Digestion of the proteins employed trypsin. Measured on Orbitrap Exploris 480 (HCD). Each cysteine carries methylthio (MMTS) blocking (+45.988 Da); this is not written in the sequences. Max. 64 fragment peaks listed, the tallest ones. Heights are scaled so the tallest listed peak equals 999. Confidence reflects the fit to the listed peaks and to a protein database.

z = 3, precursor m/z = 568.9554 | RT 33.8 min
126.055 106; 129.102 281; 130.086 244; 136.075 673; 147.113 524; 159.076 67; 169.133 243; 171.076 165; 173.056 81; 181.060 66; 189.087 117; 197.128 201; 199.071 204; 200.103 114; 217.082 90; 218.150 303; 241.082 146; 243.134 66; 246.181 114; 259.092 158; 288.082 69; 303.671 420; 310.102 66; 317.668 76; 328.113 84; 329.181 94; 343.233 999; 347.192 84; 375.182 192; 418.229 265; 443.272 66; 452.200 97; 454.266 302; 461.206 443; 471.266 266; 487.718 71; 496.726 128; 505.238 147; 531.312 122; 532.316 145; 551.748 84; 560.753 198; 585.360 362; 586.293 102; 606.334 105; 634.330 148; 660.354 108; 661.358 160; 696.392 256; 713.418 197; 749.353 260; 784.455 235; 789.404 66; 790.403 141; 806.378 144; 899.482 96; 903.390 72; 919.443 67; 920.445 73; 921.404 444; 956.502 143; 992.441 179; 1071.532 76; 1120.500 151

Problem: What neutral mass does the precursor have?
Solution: The neutral mass is 1703.844 Da, from (m/z − 1.00728) × 3.

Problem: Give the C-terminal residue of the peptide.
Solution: Lysine [K].

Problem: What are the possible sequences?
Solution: RKGEYDGDAQIEPVK
Confidence: secure, 99%

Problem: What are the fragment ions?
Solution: y1+ at 147.11, y2+ at 246.18, y3+ at 343.23, y5+ at 585.36, y6+ at 713.42, y7+ at 784.46, y8+ at 899.48, y9+ at 956.50, y10+ at 1071.53, b4+ at 471.27, b5+ at 634.33, b5++ at 317.67, b6+ at 749.35, b6++ at 375.18, b7+ at 806.38, b8+ at 921.40, b8++ at 461.21, b9+ at 992.44, b9++ at 496.73, b10+ at 1120.50, b10++ at 560.75, y1-H2O+ at 129.10, y1-NH3+ at 130.09, y4-H2O+ at 454.27, y6-NH3+ at 696.39, b8-H2O+ at 903.39, b8-H2O++ at 452.20, b9-H2O++ at 487.72, b10-H2O++ at 551.75, a4+ at 443.27, a5+ at 606.33, int PV-CO at 169.13, int DG at 173.06, int PV at 197.13, int AQ at 200.10, int IE at 243.13, int DGD at 288.08, Imm-Y at 136.08

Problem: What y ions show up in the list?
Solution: y1, y2, y3, y5, y6, y7, y8, y9 and y10.

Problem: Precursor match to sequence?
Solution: Computed m/z 568.9566, giving -2.0 ppm error.

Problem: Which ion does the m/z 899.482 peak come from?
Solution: The peak at m/z 899.482 is the ion y8+, which here means the last 8 residues (DAQIEPVK), charge 1+.

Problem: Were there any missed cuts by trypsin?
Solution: 2 skipped, after R1 and K2.